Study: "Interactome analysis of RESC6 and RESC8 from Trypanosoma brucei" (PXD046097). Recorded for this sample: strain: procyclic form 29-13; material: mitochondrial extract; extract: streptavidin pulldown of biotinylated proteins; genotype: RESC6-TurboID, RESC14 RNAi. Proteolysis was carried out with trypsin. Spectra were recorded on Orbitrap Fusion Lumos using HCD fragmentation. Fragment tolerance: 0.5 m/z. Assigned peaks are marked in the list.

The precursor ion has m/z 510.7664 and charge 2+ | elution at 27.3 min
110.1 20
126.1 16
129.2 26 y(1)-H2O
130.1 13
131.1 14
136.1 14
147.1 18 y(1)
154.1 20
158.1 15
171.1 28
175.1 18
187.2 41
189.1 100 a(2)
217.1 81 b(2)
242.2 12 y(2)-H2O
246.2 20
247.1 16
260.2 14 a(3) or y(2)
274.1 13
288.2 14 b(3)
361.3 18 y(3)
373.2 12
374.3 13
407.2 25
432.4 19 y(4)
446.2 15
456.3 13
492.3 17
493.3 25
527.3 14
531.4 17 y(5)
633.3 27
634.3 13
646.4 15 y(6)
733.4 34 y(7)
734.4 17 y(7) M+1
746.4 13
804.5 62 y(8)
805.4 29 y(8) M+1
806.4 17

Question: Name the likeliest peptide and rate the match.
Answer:
* SEASDVATIK - almost certain

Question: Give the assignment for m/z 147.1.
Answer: The m/z 147.1 peak is y(1), meaning the last residue (K), charge 1+.